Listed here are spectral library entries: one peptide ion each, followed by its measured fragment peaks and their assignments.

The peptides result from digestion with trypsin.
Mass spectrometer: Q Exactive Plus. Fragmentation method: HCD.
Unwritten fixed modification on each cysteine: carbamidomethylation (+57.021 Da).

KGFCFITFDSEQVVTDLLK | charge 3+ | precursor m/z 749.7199
- (1332.596, 4) (b11)
- (1222.598, 6)
- (1220.615, 28)
- (1203.557, 5) (b10)
- (1185.542, 4) (b10-H2O)
- (1131.639, 4) (y10)
- (1116.507, 11) (b9)
- (1057.546, 20)
- (1001.487, 5) (b8)
- (944.462, 39)
- (915.553, 10) (y8)
- (898.533, 8) (y8-NH3)
- (864.436, 4)
- (854.426, 14) (b7)
- (837.398, 5) (b7-NH3)
- (836.411, 8) (b7-H2O)
- (826.738, 6)
- (797.397, 21)
- (787.493, 20) (y7)
- (753.375, 24) (b6)
- (725.859, 4)
- (725.372, 6)
- (688.425, 37) (y6)
- (683.350, 7)
- (640.290, 11) (b5)
- (589.355, 26) (y5)
- (584.280, 16)
- (542.317, 3)
- (502.322, 6)
- (493.223, 5) (b4)
- (449.273, 4) (y8-H2O²⁺)
- (443.251, 4) (int TDLL)
- (442.180, 15)
- (437.214, 8)
- (435.201, 4)
- (429.234, 9) (int VTDL)
- (427.713, 4) (b7²⁺)
- (421.189, 5) (int CFI)
- (373.280, 10) (y3)
- (365.126, 4) (int GFC)
- (364.150, 7) (int TFD)
- (361.188, 5)
- (350.133, 4) (int FDS)
- (345.140, 4) (int SEQ)
- (332.124, 4) (int FDS-H2O)
- (330.166, 11) (int TDL)
- (316.152, 6) (int VTD)
- (314.099, 4)
- (308.107, 7)
- (298.139, 8) (int VTD-H2O)
- (295.111, 4)
- (279.116, 41)
- (277.156, 8)
- (267.114, 6)
- (263.102, 10)
- (262.118, 4)
- (261.159, 5)
- (260.197, 14) (y2)
- (258.108, 5)
- (251.121, 56)
- (249.159, 14)
- (249.123, 9)
- (243.133, 4)
- (240.098, 5)
- (233.164, 4)
- (228.134, 5)
- (227.175, 5)
- (221.129, 10)
- (217.081, 21)
- (215.139, 4)
- (213.159, 5)
- (203.118, 57)
- (203.066, 5)
- (201.123, 5)
- (200.140, 6)
- (199.180, 7)
- (199.072, 9)
- (197.128, 4)
- (189.087, 7)
- (187.107, 4)
- (185.165, 6)
- (183.112, 5)
- (175.119, 32)
- (173.129, 4)
- (161.092, 5)
- (159.091, 6)
- (147.113, 20) (y1)
- (147.076, 4)
- (136.076, 46)
- (133.043, 4) (immonium C(cam))
- (130.087, 11) (y1-NH3)
- (130.049, 5)
- (129.102, 22) (y1-H2O)
- (120.081, 100) (immonium F)
- (112.087, 5)
- (110.071, 7)
- (104.053, 5)
- (103.054, 4)
- (102.055, 19) (immonium E)
- (101.071, 16) (immonium Q)
Reliability: 99%

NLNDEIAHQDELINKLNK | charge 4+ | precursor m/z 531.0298
- (1214.668, 3) (y10)
- (1086.604, 4) (y9)
- (1052.425, 3)
- (1035.401, 3)
- (971.587, 3) (y8)
- (952.484, 3)
- (938.395, 5)
- (842.546, 3) (y7)
- (834.477, 3)
- (807.401, 3)
- (768.935, 3)
- (768.424, 3) (y13²⁺)
- (744.440, 6)
- (729.463, 14) (y6)
- (719.415, 4)
- (711.886, 6) (y12²⁺)
- (705.403, 7)
- (694.310, 11)
- (676.375, 11) (y11²⁺)
- (667.854, 4) (y11-NH3²⁺)
- (647.345, 4)
- (646.352, 9)
- (645.349, 9)
- (623.752, 3)
- (623.261, 7)
- (616.378, 24) (y5)
- (599.349, 10) (y5-NH3)
- (598.367, 4)
- (581.231, 6)
- (558.364, 8)
- (510.190, 6)
- (505.258, 3)
- (502.334, 9) (y4)
- (482.191, 5)
- (474.930, 4) (y12³⁺)
- (469.313, 3) (int LINK)
- (458.187, 3)
- (452.188, 5) (int AHQD)
- (445.276, 10)
- (418.218, 3)
- (381.149, 5) (int HQD)
- (374.239, 16) (y3)
- (365.237, 3) (y6²⁺)
- (359.119, 10) (int NDE)
- (358.160, 4) (int DEI)
- (356.230, 10) (y3-H2O)
- (341.216, 3) (int LIN)
- (339.204, 6)
- (338.219, 4)
- (337.162, 4) (int AHQ)
- (332.195, 8)
- (325.066, 4)
- (308.125, 3)
- (302.097, 11)
- (266.121, 4)
- (261.156, 26) (y2)
- (245.077, 9)
- (244.129, 5) (y2-NH3)
- (243.145, 15) (y2-H2O)
- (238.118, 4)
- (233.165, 4)
- (232.141, 4)
- (230.077, 16)
- (228.134, 28) (b2)
- (226.119, 19)
- (218.150, 4)
- (217.082, 7)
- (215.139, 9)
- (211.108, 12) (b2-NH3)
- (209.105, 12)
- (202.082, 7)
- (201.123, 8)
- (200.139, 100) (a2)
- (199.180, 5)
- (197.129, 4)
- (187.072, 9)
- (185.055, 4)
- (184.071, 7)
- (183.113, 35)
- (181.109, 3)
- (175.119, 10)
- (159.092, 15)
- (159.077, 4)
- (157.133, 3)
- (155.118, 22)
- (147.113, 21) (y1)
- (141.102, 13)
- (141.066, 6)
- (138.091, 6)
- (136.076, 21)
- (130.086, 11) (y1-NH3)
- (129.102, 44) (y1-H2O)
- (120.081, 19)
- (115.086, 4)
- (115.050, 4)
- (114.091, 4)
- (110.071, 30) (immonium H)
- (104.053, 8)
- (102.055, 14) (immonium E)
- (101.071, 5) (immonium Q)
Reliability: 99%

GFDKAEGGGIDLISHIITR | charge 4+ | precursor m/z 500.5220
- (1067.620, 6) (y9)
- (952.594, 6) (y8)
- (843.382, 4)
- (839.513, 16) (y7)
- (819.365, 4) (b9)
- (726.427, 44) (y6)
- (676.870, 3)
- (670.241, 4)
- (639.392, 14) (y5)
- (615.275, 4)
- (534.315, 13) (y9²⁺)
- (521.102, 3)
- (502.336, 18) (y4)
- (479.903, 3)
- (476.797, 8) (y8²⁺)
- (451.263, 4) (y13³⁺)
- (444.208, 4) (int DKAE)
- (420.259, 13) (y7²⁺)
- (400.185, 3)
- (389.252, 17) (y3)
- (369.752, 5)
- (363.717, 18) (y6²⁺)
- (354.179, 3)
- (343.161, 3) (int GGID)
- (338.183, 7) (int ISH)
- (324.033, 4)
- (320.200, 12) (y5²⁺)
- (315.167, 10) (int DKA)
- (314.184, 3)
- (297.153, 3)
- (286.140, 5) (int GID)
- (276.166, 4) (y2)
- (265.113, 3)
- (258.144, 2)
- (257.160, 3)
- (244.129, 7) (int DK)
- (243.135, 3)
- (242.150, 9)
- (229.118, 20) (int ID)
- (228.133, 4) (int GGI)
- (227.175, 4) (int LI)
- (226.119, 14)
- (225.098, 7) (int SH)
- (223.156, 3)
- (215.138, 4) (int IT)
- (211.145, 6)
- (210.025, 3)
- (209.093, 3)
- (205.097, 9) (b2)
- (204.134, 5)
- (201.124, 35) (int IS)
- (201.086, 3) (int AE)
- (199.182, 12) (int LI-CO)
- (197.128, 4) (int IT-H2O)
- (187.145, 3) (int IT-CO)
- (186.124, 3) (y3-H2O²⁺)
- (185.165, 6)
- (185.128, 3)
- (184.109, 2)
- (183.149, 6)
- (183.113, 9) (int IS-H2O)
- (177.102, 57) (a2)
- (177.088, 4)
- (175.119, 16) (y1)
- (175.090, 4)
- (173.128, 5) (int IS-CO)
- (171.113, 4) (int GI)
- (169.133, 3)
- (167.677, 2)
- (159.092, 6)
- (158.092, 3) (y1-NH3)
- (157.134, 4)
- (155.118, 3)
- (155.081, 4)
- (147.113, 9)
- (143.118, 15) (int GI-CO)
- (141.102, 5)
- (136.076, 14)
- (130.086, 6)
- (130.066, 4)
- (130.050, 3)
- (129.102, 35)
- (127.087, 10)
- (127.048, 2)
- (120.081, 100) (immonium F)
- (119.049, 2)
- (116.071, 2)
- (115.087, 3)
- (115.050, 4) (int GG)
- (110.071, 15) (immonium H)
- (108.392, 2)
- (106.050, 6)
- (104.053, 5)
- (103.054, 3)
- (102.055, 6) (immonium E)
- (101.071, 5)
Reliability: 99%